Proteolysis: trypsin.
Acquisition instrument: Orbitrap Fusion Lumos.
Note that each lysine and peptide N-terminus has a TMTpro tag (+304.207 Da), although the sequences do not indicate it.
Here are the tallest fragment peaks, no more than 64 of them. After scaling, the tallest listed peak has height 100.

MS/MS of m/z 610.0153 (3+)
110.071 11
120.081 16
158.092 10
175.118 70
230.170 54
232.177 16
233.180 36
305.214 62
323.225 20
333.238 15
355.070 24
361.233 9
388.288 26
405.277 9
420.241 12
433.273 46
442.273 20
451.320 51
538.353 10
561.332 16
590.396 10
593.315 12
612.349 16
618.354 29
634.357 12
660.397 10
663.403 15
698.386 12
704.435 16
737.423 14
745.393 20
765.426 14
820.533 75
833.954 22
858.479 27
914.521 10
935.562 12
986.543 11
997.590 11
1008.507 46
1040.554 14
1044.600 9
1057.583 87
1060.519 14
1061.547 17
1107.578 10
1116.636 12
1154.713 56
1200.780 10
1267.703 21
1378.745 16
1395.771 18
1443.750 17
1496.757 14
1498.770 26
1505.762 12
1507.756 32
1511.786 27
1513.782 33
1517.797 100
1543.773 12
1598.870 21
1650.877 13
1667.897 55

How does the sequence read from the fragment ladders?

The neutral mass of the precursor (m/z 610.0153, 3+) is 1827.024 Da.

Reading the y ions from the C-terminus, with water plus a proton (19.018) as the start:
y1 175.118: +156.100 = R
y? 820.533: +645.415 = an unassigned stretch
y? 935.562: +115.029 = D
y? 1267.703: +332.141 = an unassigned stretch
y? 1395.771: +128.068 = Q
Last y -> MH+ (whole peptide): 432.26 = Q with the terminal +304.21

b ions: N-terminus first, starting mass one proton (1.007):
b1 433.273: +432.266 = Q with the terminal +304.21
b2 561.332: +128.059 = Q
b3 618.354: +57.022 = G
b4 765.426: +147.072 = F
b6 1008.507: +243.081 = a mass that would fit D + Q, or E + N, or G + W
b7 1107.578: +99.071 = V
Delta (MH+ - H2O - last b): 702.44 = an unassigned stretch

From b 765.426, y 935.562 and the neutral mass: 128.05 = Q
From b 1107.578, y 175.118 and the neutral mass: 546.34 = a mass that would fit K(+304.21) + N

The steps fix QQGFQDV<546.34>R, where a mass stands for residues that they leave open.

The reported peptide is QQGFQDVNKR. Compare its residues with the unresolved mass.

NK[TMTpro] accounts for the 546.34 gap (calc. 546.345).
Calculated mass 1827.025 Da; observed 1827.024 Da.

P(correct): 0.99
Fragment annotation: 175.118 = y1+ | 361.233 = y3++ | 820.533 = y4+ | 935.562 = y5+ | 1267.703 = y8+ | 634.357 = y8++ | 1395.771 = y9+ | 698.386 = y9++ | 433.273 = b1+ | 561.332 = b2+ | 618.354 = b3+ | 765.426 = b4+ | 1008.507 = b6+ | 1107.578 = b7+ | 158.092 = y1-NH3+ | 590.396 = y2-NH3+ | 704.435 = y3-NH3+ | 1378.745 = y9-NH3+ | 405.277 = a1+ | 737.423 = a4+ | 914.521 = precursor++ | 120.081 = immonium F | 305.214 = intact tag